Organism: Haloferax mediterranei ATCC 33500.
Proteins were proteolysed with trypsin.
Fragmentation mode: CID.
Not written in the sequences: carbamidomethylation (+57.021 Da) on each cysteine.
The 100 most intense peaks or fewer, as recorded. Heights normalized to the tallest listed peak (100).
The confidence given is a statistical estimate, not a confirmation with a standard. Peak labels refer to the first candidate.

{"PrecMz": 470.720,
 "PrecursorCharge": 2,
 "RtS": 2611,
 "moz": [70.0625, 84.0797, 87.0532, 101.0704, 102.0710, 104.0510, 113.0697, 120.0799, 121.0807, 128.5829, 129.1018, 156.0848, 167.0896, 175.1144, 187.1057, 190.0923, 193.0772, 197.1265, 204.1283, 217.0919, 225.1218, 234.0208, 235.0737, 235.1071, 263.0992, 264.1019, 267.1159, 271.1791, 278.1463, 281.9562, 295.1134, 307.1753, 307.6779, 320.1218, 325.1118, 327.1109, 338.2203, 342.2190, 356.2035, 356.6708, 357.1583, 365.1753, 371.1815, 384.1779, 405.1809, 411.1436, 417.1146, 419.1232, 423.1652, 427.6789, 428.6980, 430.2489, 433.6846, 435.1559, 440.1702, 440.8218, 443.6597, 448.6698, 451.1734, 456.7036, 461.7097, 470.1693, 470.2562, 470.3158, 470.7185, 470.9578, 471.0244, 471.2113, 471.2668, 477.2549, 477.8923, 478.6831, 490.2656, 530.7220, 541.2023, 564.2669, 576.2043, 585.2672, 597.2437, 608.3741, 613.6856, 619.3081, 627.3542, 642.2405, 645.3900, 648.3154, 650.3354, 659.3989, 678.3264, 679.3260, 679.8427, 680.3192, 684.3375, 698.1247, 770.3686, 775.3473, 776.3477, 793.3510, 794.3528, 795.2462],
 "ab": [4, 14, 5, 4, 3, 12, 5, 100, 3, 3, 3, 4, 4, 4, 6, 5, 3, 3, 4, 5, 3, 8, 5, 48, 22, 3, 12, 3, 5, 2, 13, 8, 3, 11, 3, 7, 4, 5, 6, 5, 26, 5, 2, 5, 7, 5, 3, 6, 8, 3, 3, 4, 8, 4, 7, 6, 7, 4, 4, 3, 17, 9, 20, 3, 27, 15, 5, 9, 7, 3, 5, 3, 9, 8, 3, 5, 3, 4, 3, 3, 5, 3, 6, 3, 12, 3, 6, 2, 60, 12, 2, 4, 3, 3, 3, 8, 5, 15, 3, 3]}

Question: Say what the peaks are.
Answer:
- immonium M, 104.0510
- immonium F, 120.0799
- a2, 235.1071
- b2, 263.0992
- b2 isotope, 264.1019
- y2-NH3, 271.1791
- b3, 320.1218
- int DGMD, 419.1232
- b4, 451.1734
- parent-H2O²⁺, 461.7097
- y4, 490.2656
- y6, 678.3264
- y6 isotope, 679.3260
- y7-H2O, 775.3473
- y7-H2O isotope, 776.3477
- y7, 793.3510
- y7 isotope, 794.3528

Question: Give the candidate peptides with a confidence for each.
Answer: FDGMDSLR (0.85)

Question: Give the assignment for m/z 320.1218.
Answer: m/z 320.1218 is due to b3, that is, the first 3 residues (FDG), charge 1+.

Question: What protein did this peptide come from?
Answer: Aldo/keto reductase (HFX_1958, I3R5Z4), residues 325 to 332.

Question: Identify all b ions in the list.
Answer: b2, b3 and b4.